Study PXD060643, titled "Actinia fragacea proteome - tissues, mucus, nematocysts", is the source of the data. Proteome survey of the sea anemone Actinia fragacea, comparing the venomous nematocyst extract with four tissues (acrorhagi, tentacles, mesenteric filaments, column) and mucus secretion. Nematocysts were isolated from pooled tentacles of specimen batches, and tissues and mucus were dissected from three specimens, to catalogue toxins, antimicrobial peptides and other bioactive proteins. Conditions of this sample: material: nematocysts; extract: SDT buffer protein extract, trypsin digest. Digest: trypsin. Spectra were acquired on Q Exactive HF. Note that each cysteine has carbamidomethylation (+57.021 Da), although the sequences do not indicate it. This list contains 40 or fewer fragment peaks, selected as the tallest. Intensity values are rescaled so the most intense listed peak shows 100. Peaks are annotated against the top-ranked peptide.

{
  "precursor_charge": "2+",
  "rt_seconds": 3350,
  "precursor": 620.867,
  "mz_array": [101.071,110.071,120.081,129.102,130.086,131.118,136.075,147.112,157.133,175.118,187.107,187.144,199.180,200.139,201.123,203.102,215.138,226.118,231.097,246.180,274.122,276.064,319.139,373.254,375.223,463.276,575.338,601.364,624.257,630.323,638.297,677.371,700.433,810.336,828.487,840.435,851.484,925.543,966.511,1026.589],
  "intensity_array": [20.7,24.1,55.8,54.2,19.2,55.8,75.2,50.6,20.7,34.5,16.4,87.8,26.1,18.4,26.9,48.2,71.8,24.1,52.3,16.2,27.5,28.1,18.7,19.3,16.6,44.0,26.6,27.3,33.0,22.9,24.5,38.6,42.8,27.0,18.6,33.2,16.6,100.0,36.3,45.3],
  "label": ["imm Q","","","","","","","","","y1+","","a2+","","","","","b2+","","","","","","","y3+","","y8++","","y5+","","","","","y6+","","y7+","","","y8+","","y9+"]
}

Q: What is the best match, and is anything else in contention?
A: TITPQVLDVVR 99%

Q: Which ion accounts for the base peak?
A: That's y8+ at m/z 925.543, in other words the last 8 residues (PQVLDVVR), charge 1+.

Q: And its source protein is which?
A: Constitutive coactivator of PPAR-gamma-like protein 1 (LOC116305459, A0A6P8IZ60, Actinia tenebrosa), residues 517 to 527.

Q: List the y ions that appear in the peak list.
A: y1, y3, y5, y6, y7, y8 and y9.